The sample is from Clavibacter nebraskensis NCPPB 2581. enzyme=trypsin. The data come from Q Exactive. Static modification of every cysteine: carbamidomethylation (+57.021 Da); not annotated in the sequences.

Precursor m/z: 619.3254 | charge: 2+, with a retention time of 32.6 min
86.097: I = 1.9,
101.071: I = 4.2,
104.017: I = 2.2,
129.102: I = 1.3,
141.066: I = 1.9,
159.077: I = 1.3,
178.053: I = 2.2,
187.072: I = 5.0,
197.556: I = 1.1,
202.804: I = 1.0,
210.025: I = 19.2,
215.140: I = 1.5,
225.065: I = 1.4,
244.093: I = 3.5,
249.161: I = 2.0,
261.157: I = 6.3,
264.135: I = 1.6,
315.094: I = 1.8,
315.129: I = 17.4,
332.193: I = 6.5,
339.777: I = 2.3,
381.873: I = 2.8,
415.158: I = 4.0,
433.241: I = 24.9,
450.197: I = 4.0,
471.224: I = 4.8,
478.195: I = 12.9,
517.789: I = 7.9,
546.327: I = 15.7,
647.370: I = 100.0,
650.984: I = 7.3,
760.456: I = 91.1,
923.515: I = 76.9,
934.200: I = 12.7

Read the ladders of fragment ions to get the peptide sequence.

In neutral form, the 2+ precursor at m/z 619.3254 has a mass of 1236.636 Da.

Take water plus a proton (19.018) as the start and read the y series from the C-terminus:
y2 261.157: +242.139 = possibly E + L/I, or K + N (order not shown)
y3 332.193: +71.036 = A
y4 433.241: +101.048 = T
y5 546.327: +113.086 = L/I
y6 647.370: +101.043 = T
y7 760.456: +113.086 = L/I
y8 923.515: +163.059 = Y
From the last y ion up to MH+: 314.13 = possibly Q + W (order not shown)

The b series goes from the N-terminus, and its starting value is a proton (1.007):
b? 187.072: +186.065 = possibly W, or A + D, or E + G (order not shown)
b? 315.129: +128.057 = Q
b? 478.195: +163.066 = Y

Combined: [gap 186.065]QYLTLTA[gap 242.139]. These steps give only the mass of each gap. Read L as L or I.

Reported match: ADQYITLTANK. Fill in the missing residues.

The gap of 186.065 is AD, calculated 186.064.
The gap of 242.139 is NK, calculated 242.138.
Whole peptide: calculated 1236.635 Da, measured 1236.636.

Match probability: 0.99
Labelled peaks: 261.157 [y2+], 332.193 [y3+], 433.241 [y4+], 546.327 [y5+], 647.370 [y6+], 760.456 [y7+], 923.515 [y8+], 187.072 [b2+], 315.129 [b3+], 478.195 [b4+], 129.102 [y1-H2O+], 517.789 [y9-NH3++], 159.077 [a2+], 450.197 [a4+], 215.140 [int IT], 244.093 [int DQ], 86.097 [L/I immonium], 101.071 [Q immonium]